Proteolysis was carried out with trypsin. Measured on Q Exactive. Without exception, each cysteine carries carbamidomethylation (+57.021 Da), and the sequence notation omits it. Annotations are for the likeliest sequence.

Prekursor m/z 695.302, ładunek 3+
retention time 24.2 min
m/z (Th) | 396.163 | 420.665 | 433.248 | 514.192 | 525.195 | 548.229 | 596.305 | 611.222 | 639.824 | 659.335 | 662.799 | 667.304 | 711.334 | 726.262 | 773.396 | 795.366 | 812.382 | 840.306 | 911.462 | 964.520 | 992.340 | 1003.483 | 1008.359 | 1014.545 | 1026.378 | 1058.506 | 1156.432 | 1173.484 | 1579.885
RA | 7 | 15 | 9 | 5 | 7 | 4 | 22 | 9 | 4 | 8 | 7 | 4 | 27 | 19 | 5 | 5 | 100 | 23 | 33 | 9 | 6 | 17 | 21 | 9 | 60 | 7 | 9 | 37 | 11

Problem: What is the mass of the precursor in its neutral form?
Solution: 2082.884 Da, the result of (m/z minus 1.00728) times 3.

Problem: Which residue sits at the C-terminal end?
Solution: Lysine, K.

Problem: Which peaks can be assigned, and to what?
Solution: 433.248 y4 | 596.305 y5 | 711.334 y6 | 812.382 y7 | 911.462 y8 | 1058.506 y9 | 525.195 b4 | 726.262 b6 | 840.306 b7 | 420.665 b7²⁺ | 1026.378 b9 | 795.366 y7-NH3 | 1008.359 b9-H2O | 1156.432 b10-NH3

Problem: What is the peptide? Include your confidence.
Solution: EHEESNNADFVTDYTNAK
Chance of being right: 99%

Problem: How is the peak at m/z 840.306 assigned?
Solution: m/z 840.306 represents b7, namely the first 7 residues (EHEESNN), charge 1+.

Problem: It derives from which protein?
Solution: YTH domain-containing family protein (At3g13060, A0A384LL64), residues 382 to 399; number of other genes with the same peptide: 2.